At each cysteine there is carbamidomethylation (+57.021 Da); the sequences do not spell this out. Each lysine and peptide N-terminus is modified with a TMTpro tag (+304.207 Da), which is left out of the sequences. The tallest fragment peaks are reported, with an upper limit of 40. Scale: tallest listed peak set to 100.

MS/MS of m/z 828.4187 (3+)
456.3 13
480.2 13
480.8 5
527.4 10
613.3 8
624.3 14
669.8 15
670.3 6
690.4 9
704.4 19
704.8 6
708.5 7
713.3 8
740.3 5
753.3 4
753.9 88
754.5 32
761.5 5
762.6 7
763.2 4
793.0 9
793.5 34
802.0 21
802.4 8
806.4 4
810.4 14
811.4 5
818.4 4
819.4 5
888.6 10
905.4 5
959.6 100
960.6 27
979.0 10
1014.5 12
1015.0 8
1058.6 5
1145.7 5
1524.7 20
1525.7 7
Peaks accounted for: {"456.3": "y4", "527.4": "y5", "690.4": "y6", "761.5": "y7", "959.6": "y9", "480.2": "y9++", "1058.6": "y10", "1145.7": "y11", "613.3": "b9++", "669.8": "b10++", "713.3": "b11++", "1524.7": "b12", "763.2": "b12++", "979.0": "b16++", "1014.5": "b17++", "704.4": "b11-H2O++", "753.9": "b12-H2O++", "802.4": "b13-H2O++", "888.6": "b15-H2O++", "960.6": "y9 isotope", "1525.7": "b12 isotope"}
Top candidate: SLDDSGEGCLSVPTAYAPLAR [fairly confident]
Mass error: +0.3 ppm
Matched intensity: 67%
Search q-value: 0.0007
Protein: Peptide deformylase (def, A0A291QFZ6)
Location: 127-147

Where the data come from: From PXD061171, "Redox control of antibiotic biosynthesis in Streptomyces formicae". The sample material stems from Streptomyces formicae. The sample: material: whole-cell biomass; medium: SFM agar; time: 5 days growth. Proteolytic enzyme: trypsin. Spectra were recorded on Orbitrap Eclipse using CID fragmentation. Fragment tolerance: 0.5 m/z.